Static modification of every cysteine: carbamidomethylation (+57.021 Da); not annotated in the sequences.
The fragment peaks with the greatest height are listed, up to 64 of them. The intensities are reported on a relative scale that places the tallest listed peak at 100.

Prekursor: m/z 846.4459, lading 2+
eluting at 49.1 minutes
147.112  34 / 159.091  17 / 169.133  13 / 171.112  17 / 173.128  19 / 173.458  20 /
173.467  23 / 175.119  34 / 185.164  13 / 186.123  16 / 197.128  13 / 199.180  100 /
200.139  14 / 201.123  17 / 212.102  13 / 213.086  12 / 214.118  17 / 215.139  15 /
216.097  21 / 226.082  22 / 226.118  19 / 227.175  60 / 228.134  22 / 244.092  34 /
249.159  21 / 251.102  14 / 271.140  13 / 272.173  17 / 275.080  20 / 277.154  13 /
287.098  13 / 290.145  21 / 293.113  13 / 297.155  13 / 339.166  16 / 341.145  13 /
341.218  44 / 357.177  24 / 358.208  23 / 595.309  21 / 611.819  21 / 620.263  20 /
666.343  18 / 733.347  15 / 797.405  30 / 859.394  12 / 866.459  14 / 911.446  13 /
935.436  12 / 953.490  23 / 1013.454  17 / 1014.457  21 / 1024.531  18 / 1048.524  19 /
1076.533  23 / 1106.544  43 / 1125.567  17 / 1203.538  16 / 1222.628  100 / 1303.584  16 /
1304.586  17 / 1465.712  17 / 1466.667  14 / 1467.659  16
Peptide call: IINEPTASSLAYGLDK
How sure: 0.99
Observed mass: 1690.877 Da
Peak labels: y1 147.112 | y5 595.309 | y6 666.343 | y8 866.459 | y9 953.490 | y10 1024.531 | y11 1125.567 | y12 1222.628 | y12^2+ 611.819 | y14 1465.712 | b2 227.175 | b3 341.218 | a2 199.180 | int INE-H2O 339.166 | int NEP 341.145 | int INE 357.177

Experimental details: Peptides were produced with trypsin as the protease. Mass spectrometer Orbitrap Fusion, fragmentation HCD.